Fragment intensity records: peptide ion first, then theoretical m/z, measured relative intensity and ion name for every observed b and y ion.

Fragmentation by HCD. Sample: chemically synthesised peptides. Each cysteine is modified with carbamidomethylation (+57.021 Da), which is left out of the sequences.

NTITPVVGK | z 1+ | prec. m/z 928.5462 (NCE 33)
147.113(20) y1
204.134(100) y2
216.098(200) b2
303.203(360) y3
329.182(170) b3
402.271(30) y4
430.230(330) b4
499.324(999) y5
527.282(60) b5
600.372(260) y6
626.351(60) b6
713.456(40) y7
725.419(40) b7
814.503(20) y8

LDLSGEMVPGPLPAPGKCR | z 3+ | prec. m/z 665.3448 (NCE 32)
175.119(70) y1
229.118(290) b2
309.163(80) y5 2+
342.202(50) b3
393.208(130) y7 2+
429.234(50) b4
498.276(70) y9 2+
526.787(80) y10 2+
575.313(999) y11 2+
617.319(260) y5
624.848(150) y12 2+
688.356(60) y6
690.368(30) y13 2+
746.339(20) b7
754.889(10) y14 2+
783.400(110) y15 2+
785.409(639) y7
826.916(120) y16 2+
845.407(50) b8
883.458(50) y17 2+
898.493(30) y8
940.971(60) y18 2+
942.460(10) b9
995.545(50) y9
999.482(30) b10
1052.567(70) y10
1149.620(509) y11

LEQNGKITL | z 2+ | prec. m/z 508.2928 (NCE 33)
132.102(586) y1
233.150(999) y2
243.134(890) b2
346.234(65) y3
371.193(152) b3
387.229(65) y7 2+
392.222(22) b7 2+
442.745(43) b8 2+
451.751(43) y8 2+
474.329(109) y4
531.350(369) y5
542.257(43) b5
645.393(369) y6
670.352(261) b6
773.452(304) y7
783.436(261) b7
884.484(174) b8
902.494(195) y8

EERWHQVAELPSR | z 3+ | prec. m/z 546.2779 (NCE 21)
433.699(666) b6 2+
483.233(999) b7 2+
518.752(333) b8 2+
672.367(666) y6

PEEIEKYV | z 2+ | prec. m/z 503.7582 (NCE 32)
118.086(330) y1
227.103(959) b2
281.150(579) y2
356.145(999) b3
409.245(310) y3
445.219(340) b7 2+
469.229(480) b4
538.287(210) y4
598.272(519) b5
651.371(110) y5
726.367(280) b6
780.414(300) y6
889.430(120) b7
909.456(230) y7

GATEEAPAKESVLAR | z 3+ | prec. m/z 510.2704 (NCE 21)
129.066(100) b2
230.114(90) b3
246.156(30) y2
359.156(30) b4
359.240(110) y3
401.743(20) y7 2+
458.309(40) y4
485.788(240) y9 2+
488.199(20) b5
521.306(290) y10 2+
545.341(60) y5
559.236(30) b6
585.828(559) y11 2+
650.349(480) y12 2+
674.383(50) y6
700.873(999) y13 2+

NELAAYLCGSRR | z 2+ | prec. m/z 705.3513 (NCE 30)
175.119(519) y1
244.093(999) b2
357.177(639) b3
428.214(320) b4
491.748(100) y8 2+
527.267(160) y9 2+
583.809(829) y10 2+
648.330(160) y11 2+
911.452(120) y7
1053.526(350) y9
1235.584(280) b11

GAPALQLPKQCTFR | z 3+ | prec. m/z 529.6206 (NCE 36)
129.066(100) b2
175.119(120) y1
226.119(20) b3
322.187(20) y2
410.240(240) b5
420.213(70) y6 2+
423.235(60) y3
468.740(360) y7 2+
525.282(120) y8 2+
583.266(170) y4
589.311(50) y9 2+
645.853(160) y10 2+
681.372(290) y11 2+
711.324(310) y5
729.898(80) y12 2+
839.419(120) y6
936.472(999) y7
1049.556(210) y8
1177.615(70) y9

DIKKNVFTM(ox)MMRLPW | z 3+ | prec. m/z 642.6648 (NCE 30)
205.097(490) y1
229.118(160) b2
302.150(999) y2
415.234(100) y3
423.248(70) b7 2+
485.308(40) b4
490.729(80) y7 2+
541.253(140) y8 2+
571.335(220) y4
599.351(50) b5
614.787(40) y9 2+
698.420(70) b6
702.376(400) y5
756.380(310) b12 2+
785.391(110) y12 2+
812.922(320) b13 2+
833.416(519) y6
845.488(100) b7
849.438(290) y13 2+
861.449(60) b14 2+
980.451(230) y7
1081.499(190) y8